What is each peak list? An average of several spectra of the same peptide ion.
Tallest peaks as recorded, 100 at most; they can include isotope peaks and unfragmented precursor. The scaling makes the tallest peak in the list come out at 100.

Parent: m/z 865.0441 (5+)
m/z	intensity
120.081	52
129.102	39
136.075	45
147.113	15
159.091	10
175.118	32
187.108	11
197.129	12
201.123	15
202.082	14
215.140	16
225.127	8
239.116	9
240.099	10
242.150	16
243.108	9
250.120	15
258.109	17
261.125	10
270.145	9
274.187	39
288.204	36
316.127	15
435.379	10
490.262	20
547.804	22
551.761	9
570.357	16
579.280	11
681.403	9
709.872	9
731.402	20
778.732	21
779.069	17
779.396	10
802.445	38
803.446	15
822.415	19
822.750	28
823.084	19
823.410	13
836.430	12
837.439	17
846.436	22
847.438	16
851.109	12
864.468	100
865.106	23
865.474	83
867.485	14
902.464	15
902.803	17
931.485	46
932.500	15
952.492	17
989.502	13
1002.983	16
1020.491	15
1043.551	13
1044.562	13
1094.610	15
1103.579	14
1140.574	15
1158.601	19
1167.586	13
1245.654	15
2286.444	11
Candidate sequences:
- KAALEKSLEDTKNRYC(+57.02)GQLQMIQEQISNLEAQITDVR, 0.90
PTMs: carbamidomethylation on C16
Chemical formula: C182H306N54O63S2
Calculated mass: 4320.1842 Da
Peak identities: imm(Y) 136.075; y1 175.118; y2 274.187; y4 490.262; y6 731.402; b20+++ 778.732; b20+++ isotope 779.069; b20+++ 2nd isotope 779.396; y7 802.445; y7 isotope 803.446; b21+++ 822.415; b21+++ isotope 822.750; b21+++ 2nd isotope 823.084; b21+++ 3rd isotope 823.410; y8 931.485; y8 isotope 932.500; y9 1044.562; b19++ 1103.579; y10 1158.601; b20++ 1167.586; y11 1245.654

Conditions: The sample analysed here came from Homo sapiens. Fragmented by HCD.